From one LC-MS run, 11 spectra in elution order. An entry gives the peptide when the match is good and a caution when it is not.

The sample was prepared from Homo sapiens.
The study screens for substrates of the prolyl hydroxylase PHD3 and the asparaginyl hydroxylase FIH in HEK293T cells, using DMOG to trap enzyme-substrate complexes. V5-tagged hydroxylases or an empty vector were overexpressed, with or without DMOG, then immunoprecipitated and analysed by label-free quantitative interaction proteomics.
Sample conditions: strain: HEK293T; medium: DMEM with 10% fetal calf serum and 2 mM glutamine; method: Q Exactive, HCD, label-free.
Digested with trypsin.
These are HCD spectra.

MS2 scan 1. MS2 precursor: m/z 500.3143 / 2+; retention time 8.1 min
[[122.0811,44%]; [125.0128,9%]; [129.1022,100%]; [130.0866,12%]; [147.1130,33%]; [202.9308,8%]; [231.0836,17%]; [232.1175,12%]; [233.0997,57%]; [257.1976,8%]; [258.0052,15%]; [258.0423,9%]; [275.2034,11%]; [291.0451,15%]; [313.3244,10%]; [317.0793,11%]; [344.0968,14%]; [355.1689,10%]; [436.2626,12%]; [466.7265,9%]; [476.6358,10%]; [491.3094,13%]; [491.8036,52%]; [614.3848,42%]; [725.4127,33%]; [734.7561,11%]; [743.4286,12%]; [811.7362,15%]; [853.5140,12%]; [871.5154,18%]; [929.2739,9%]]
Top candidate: KKENKPKK
Estimated probability: 0.65
Competing matches: KEISPAVKK, 0.05
Ions assigned under the best match: 129.10 y_1-H2O, 130.09 y_1-NH3, 147.11 y_1, 257.20 b_2, 275.20 y_2, 436.26 y_7++, 491.31 prec-H2O++, 491.80 prec-NH3++, 614.38 y_5, 725.41 b_6, 743.43 y_6, 853.51 b_7, 871.52 y_7

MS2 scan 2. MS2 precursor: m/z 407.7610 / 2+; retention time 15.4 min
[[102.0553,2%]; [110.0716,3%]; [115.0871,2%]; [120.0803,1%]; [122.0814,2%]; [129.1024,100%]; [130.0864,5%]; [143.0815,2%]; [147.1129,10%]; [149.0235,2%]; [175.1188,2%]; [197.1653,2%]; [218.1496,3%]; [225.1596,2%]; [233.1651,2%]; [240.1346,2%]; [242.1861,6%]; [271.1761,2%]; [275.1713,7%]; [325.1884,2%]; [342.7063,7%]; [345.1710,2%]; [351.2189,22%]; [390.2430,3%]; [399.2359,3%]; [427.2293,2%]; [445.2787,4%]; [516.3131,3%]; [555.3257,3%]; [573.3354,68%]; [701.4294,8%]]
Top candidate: LKGAGLGAK
Estimated probability: 0.99
Organism: Homo sapiens
Ions assigned: 129.10 y_1-H2O, 130.09 y_1-NH3, 147.11 y_1, 218.15 y_2, 225.16 b_2-NH3, 242.19 b_2, 275.17 y_3, 342.71 y_8-NH3++, 351.22 y_8++, 445.28 y_5, 516.31 y_6, 573.34 y_7, 701.43 y_8

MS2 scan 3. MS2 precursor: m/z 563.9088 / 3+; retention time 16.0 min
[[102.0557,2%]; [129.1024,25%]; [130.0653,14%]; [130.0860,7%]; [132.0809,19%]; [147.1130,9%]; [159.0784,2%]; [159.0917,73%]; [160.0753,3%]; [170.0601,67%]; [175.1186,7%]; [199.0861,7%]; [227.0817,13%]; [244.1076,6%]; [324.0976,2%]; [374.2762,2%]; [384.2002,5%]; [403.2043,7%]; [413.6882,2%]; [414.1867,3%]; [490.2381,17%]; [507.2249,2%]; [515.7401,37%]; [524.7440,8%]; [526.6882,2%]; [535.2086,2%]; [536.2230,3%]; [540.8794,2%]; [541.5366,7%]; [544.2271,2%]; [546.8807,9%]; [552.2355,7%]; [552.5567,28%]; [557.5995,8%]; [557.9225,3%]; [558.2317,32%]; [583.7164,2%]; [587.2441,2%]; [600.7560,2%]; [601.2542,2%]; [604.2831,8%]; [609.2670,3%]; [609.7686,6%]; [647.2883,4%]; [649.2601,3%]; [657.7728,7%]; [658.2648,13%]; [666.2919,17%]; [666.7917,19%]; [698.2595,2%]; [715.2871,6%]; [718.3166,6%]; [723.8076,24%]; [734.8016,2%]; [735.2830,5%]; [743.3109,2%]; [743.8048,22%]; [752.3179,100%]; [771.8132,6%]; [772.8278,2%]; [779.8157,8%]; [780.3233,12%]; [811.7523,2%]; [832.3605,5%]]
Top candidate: WGN(deam)NNRDNNNSNNR
Estimated probability: 0.75
Competing matches: WGNNN(deam)RDNNNSNNR, 0.15; WGNN(deam)NRDNNNSNNR, 0.10
Organism: Homo sapiens
Ions assigned under the best match: 159.09 imm W, 175.12 y_1, 244.11 b_2, 403.20 y_3, 490.24 y_4, 535.21 b_9-NH3++, 558.23 prec-NH3+++, 587.24 y_5-NH3, 600.76 y_10-NH3++, 601.25 y_10-NH3++ isotope, 604.28 y_5, 609.27 y_10++, 657.77 y_11-NH3++, 666.29 y_11++, 666.79 y_11++ isotope, 715.29 y_12-NH3++, 718.32 y_6, 723.81 y_12++, 743.31 b_6, 743.80 y_13-NH3++, 752.32 y_13++, 832.36 y_7

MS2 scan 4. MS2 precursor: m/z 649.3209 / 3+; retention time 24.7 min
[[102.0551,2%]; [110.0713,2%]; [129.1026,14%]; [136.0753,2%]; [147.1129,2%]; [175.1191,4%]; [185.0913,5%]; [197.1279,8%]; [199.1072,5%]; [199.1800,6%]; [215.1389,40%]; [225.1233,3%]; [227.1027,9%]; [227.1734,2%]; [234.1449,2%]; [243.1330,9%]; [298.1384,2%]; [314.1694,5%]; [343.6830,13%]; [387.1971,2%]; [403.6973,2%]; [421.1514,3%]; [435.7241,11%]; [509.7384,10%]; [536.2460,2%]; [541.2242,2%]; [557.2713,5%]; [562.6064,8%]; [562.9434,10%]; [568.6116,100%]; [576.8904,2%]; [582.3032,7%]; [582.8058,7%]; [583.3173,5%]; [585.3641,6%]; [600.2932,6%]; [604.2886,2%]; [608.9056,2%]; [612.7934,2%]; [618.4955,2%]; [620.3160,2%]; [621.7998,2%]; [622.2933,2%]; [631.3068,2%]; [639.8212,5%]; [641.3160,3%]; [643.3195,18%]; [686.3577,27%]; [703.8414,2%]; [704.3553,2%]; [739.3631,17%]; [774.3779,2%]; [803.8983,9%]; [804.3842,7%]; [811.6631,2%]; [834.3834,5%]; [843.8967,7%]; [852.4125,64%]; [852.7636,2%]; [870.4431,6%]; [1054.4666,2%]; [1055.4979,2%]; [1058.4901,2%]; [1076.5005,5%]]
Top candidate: ELPEAQDRHPSPSGVGNR
Estimated probability: 0.99
Organism: Homo sapiens
Ions assigned: 102.06 a_1, 110.07 imm H, 175.12 y_1, 185.09 internal-PS, 199.11 internal-PE-CO, 215.14 a_2, 225.12 b_2-H2O, 227.10 internal-PE, 243.13 b_2, 298.14 internal-PEA, 343.68 y_7++, 387.20 y_8++, 435.72 y_9++, 541.22 internal-PEAQD, 568.61 y_16+++, 582.30 y_11++, 582.81 y_11++ isotope, 621.80 b_11-H2O++, 622.29 b_11-NH3++, 631.31 y_12-NH3++, 639.82 y_12++, 643.32 prec-H2O+++, 686.36 y_7, 703.84 y_13++, 739.36 y_14++, 803.90 y_15++, 843.90 y_16-NH3++, 852.41 y_16++, 870.44 y_9, 1058.49 b_9-H2O, 1076.50 b_9

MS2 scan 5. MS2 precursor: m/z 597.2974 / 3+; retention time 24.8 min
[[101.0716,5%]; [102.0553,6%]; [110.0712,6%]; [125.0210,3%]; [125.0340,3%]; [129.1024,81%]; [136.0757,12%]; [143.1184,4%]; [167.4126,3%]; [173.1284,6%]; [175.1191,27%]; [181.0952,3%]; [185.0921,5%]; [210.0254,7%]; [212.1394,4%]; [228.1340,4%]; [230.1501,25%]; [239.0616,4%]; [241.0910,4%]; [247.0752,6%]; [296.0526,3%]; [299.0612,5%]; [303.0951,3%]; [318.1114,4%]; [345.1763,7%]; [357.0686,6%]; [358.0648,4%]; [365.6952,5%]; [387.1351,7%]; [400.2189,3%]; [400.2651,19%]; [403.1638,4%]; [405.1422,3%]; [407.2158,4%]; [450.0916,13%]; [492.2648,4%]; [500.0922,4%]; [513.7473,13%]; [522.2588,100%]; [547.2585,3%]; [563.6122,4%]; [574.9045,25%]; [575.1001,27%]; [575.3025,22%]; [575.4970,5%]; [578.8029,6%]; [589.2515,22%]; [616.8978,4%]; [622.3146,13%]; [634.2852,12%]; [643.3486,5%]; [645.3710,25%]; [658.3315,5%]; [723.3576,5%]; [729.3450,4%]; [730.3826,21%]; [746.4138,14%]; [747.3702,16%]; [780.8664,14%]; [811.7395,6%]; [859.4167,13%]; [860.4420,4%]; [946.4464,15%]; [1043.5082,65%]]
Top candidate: TKDMASLPSESNEPKR
Estimated probability: 0.99
Organism: Homo sapiens
Ions assigned: 102.06 imm E, 175.12 y_1, 185.09 internal-PS, 212.14 b_2-H2O, 230.15 b_2, 247.08 internal-DM, 318.11 internal-DMA, 345.18 b_3, 365.70 y_6++, 400.27 y_3, 405.14 internal-DMAS, 513.75 y_9-NH3++, 522.26 y_9++, 547.26 b_5, 563.61 y_15+++, 578.80 y_10++, 622.31 y_11++, 634.29 b_6, 643.35 y_5, 723.36 y_13++, 730.38 y_6, 747.37 b_7, 780.87 y_14++, 859.42 y_7, 946.45 y_8, 1043.51 y_9

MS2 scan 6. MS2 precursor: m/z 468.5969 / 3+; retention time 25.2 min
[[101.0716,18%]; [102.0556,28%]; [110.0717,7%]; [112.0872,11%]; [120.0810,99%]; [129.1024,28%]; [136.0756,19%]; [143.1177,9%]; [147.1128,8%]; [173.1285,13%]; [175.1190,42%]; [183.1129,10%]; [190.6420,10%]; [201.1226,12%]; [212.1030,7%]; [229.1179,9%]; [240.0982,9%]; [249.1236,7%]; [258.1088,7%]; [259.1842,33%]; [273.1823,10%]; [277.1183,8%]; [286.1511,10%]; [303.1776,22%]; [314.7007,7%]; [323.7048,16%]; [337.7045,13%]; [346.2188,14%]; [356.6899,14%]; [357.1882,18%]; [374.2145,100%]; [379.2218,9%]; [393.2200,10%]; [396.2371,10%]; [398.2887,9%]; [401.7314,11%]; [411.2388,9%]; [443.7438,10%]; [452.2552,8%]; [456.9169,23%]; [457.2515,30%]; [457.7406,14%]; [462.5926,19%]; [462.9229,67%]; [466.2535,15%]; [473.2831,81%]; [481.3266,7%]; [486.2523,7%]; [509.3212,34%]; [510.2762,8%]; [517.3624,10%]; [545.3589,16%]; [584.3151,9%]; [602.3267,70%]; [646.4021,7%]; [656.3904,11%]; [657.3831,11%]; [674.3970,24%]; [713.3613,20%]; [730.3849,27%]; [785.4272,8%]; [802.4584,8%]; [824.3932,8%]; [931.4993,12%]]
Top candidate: RKLFEQEVAQR
Estimated probability: 0.99
Organism: Homo sapiens
Ions assigned: 101.07 imm Q, 102.06 imm E, 112.09 imm R-NH3, 120.08 imm F, 175.12 y_1, 190.64 b_3-H2O++, 201.12 internal-EV-CO, 229.12 internal-EV, 240.10 internal-EQ-H2O, 249.12 internal-FE-CO, 258.11 internal-EQ, 273.18 b_4++, 277.12 internal-FE, 286.15 y_2-NH3, 303.18 y_2, 337.70 b_5++, 356.69 y_6-H2O++, 357.19 y_3-NH3, 374.21 y_3, 393.22 b_6-NH3++, 398.29 b_3, 401.73 b_6++, 457.25 b_7-H2O++, 457.74 b_7-NH3++, 462.59 prec-H2O+++, 462.92 prec-NH3+++, 466.25 b_7++, 473.28 y_4, 517.36 a_4, 545.36 b_4, 584.32 y_5-H2O, 602.33 y_5, 646.40 a_5, 656.39 b_5-H2O, 674.40 b_5, 713.36 y_6-NH3, 730.38 y_6, 785.43 b_6-NH3, 802.46 b_6, 931.50 b_7

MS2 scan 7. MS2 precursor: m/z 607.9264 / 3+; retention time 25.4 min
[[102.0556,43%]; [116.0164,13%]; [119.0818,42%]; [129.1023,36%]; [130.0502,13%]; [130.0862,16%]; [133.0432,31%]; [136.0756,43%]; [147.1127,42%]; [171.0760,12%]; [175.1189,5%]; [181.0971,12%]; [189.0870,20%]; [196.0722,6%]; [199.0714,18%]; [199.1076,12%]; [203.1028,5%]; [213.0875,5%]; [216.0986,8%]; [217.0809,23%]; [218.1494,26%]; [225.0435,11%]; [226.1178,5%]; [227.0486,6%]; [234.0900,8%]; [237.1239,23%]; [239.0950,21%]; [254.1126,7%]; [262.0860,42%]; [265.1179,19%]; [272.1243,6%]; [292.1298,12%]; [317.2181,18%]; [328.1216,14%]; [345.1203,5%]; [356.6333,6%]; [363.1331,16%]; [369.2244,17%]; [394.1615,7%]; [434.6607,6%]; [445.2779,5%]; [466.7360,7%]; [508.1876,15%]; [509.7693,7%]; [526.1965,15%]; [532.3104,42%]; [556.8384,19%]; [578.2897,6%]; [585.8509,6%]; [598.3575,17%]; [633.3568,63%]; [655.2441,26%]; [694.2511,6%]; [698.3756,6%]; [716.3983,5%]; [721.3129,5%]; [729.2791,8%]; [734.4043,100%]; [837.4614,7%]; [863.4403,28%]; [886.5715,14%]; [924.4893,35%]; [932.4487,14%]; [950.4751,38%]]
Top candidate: TC(cam)TYEGC(cam)SETTSQVAK
Estimated probability: 0.99
Organism: Homo sapiens
Ions assigned: 102.06 imm E, 129.10 y_1-H2O, 130.09 y_1-NH3, 133.04 imm C(cam), 136.08 imm Y, 147.11 y_1, 171.08 internal-TS-H2O, 189.09 internal-TS, 199.07 internal-SE-H2O, 203.10 internal-TT, 216.10 internal-SQ, 217.08 internal-SE, 218.15 y_2, 234.09 a_2, 237.12 internal-TY-CO, 262.09 b_2, 265.12 internal-TY, 317.22 y_3, 345.12 b_3-H2O, 363.13 b_3, 394.16 internal-TYE, 445.28 y_4, 466.74 y_9-H2O++, 508.19 b_4-H2O, 526.20 b_4, 532.31 y_5, 633.36 y_6, 655.24 b_5, 694.25 b_6-H2O, 716.40 y_7-H2O, 721.31 y_13-H2O++, 734.40 y_7, 863.44 y_8, 950.48 y_9

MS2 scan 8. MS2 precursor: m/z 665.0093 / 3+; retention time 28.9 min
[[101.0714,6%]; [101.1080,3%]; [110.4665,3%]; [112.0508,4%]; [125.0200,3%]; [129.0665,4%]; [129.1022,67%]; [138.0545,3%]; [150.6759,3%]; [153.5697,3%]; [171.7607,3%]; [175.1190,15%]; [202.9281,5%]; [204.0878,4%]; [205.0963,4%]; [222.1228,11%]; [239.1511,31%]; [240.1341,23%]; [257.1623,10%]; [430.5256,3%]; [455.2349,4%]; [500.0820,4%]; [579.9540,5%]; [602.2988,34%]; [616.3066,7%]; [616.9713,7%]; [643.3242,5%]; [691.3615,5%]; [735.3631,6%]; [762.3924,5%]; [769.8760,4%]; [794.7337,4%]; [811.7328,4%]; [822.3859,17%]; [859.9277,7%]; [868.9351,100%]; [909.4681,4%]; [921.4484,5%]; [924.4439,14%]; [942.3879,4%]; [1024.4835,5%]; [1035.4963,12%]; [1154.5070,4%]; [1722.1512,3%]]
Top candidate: KQPTGLSKEDFAEVC(cam)KR
Estimated probability: 0.90
Organism: Homo sapiens
Ions assigned: 101.07 imm Q, 101.11 a_1, 175.12 y_1, 239.15 b_2-H2O, 240.13 b_2-NH3, 257.16 b_2, 455.23 y_7++, 643.32 b_12-NH3++, 691.36 y_5, 762.39 y_6, 769.88 y_13++, 859.93 y_15-H2O++, 868.94 y_15++, 909.47 y_7, 924.44 y_16-NH3++, 1024.48 y_8

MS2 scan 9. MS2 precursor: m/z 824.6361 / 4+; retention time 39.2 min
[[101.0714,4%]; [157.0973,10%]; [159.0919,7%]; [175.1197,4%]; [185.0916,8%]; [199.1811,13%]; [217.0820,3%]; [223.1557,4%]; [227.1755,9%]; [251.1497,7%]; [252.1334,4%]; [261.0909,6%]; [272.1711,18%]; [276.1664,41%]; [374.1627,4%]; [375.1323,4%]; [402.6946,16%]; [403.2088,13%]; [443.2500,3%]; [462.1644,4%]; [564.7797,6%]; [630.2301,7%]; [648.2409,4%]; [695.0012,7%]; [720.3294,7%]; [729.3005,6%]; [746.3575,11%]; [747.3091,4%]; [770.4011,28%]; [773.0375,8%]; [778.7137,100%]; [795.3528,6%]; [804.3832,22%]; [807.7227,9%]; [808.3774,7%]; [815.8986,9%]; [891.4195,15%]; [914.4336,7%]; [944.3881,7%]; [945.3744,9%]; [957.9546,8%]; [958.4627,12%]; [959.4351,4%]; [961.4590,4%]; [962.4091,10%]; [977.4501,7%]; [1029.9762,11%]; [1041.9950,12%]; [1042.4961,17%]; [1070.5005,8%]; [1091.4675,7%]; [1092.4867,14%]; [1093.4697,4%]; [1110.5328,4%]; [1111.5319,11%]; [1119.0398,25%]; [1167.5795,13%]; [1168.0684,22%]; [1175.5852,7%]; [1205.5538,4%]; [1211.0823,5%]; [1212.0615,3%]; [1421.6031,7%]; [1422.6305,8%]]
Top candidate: MENSWVQSPPGPASC(cam)QPGRQPLSPSATGDTR
Estimated probability: 0.99
Organism: Homo sapiens
Ions assigned: 101.07 imm Q, 157.10 internal-SP-CO, 159.09 imm W, 175.12 y_1, 185.09 internal-SP, 217.08 internal-DT, 252.13 internal-PPG, 261.09 b_2, 276.17 y_2, 374.16 y_3-NH3, 375.13 b_3, 402.69 y_8++, 462.16 b_4, 630.23 b_5-H2O, 648.24 b_5, 695.00 y_20+++, 729.30 b_6-H2O, 746.36 y_22+++, 747.31 b_6, 770.40 y_15++, 778.71 y_23+++, 804.38 y_8, 807.72 y_24+++, 891.42 y_9, 914.43 y_17++, 944.39 b_8-H2O, 945.37 b_8-NH3, 957.95 y_18++, 958.46 y_18++ isotope, 962.41 b_8, 1042.00 y_20++, 1042.50 y_20++ isotope, 1070.50 y_21++, 1110.53 y_22-NH3++, 1119.04 y_22++, 1167.58 y_23++, 1211.08 y_24++

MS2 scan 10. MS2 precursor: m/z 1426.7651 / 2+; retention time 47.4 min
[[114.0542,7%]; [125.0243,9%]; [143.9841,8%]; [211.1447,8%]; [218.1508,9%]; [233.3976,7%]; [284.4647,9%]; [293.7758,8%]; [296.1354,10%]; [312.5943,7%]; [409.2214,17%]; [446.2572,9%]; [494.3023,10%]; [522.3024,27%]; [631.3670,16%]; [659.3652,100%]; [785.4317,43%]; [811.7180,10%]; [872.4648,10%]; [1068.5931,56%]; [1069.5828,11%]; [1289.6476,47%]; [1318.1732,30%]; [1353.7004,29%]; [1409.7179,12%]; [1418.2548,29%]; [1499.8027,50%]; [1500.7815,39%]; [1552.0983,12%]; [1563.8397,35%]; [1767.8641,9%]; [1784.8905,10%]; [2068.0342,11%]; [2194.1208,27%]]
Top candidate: TGHILHPEYLQPLPSTPVSPIELDAK
Estimated probability: 0.90
Organism: Homo sapiens
Ions assigned: 218.15 y_2, 296.14 b_3, 409.22 b_4, 446.26 y_4, 494.30 a_5, 522.30 b_5, 659.37 b_6, 785.43 y_7, 872.46 y_8, 1068.59 y_10, 1289.65 b_11, 1318.17 b_24++, 1353.70 y_13, 1418.25 prec-NH3++, 1499.80 b_13, 1563.84 y_15, 1767.86 b_16-NH3, 1784.89 b_16, 2068.03 b_19, 2194.12 y_20

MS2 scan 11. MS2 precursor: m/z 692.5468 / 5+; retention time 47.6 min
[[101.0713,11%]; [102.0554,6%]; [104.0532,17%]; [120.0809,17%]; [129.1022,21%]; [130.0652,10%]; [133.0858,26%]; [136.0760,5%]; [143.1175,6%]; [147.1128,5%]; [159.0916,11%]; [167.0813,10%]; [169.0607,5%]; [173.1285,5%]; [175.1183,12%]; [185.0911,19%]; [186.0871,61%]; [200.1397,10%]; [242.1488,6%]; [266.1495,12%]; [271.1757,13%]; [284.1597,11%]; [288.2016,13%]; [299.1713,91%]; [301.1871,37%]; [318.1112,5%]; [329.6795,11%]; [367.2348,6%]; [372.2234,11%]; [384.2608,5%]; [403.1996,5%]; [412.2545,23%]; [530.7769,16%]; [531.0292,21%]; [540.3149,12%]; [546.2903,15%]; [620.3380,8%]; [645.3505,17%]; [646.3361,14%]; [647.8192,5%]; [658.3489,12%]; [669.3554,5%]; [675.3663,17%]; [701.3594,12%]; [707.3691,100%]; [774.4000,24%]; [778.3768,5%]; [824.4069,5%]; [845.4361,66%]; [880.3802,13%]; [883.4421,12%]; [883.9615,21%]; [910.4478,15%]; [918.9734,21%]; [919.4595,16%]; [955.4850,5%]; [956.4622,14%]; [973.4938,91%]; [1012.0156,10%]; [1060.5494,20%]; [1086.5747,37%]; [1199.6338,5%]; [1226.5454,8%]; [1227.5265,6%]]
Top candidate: FKQWTSMMEGLPSVATQEANMHKNGAIVAPGK
Estimated probability: 0.90
Organism: Homo sapiens
Ions assigned: 101.07 imm Q, 102.06 imm E, 104.05 imm M, 120.08 imm F, 129.10 y_1-H2O, 147.11 y_1, 159.09 imm W, 242.15 internal-GAI, 284.16 y_3-NH3, 301.19 y_3, 318.11 internal-MEG, 372.22 y_4, 707.37 y_21+++, 918.97 y_18++, 1012.02 y_20++, 1060.55 y_21++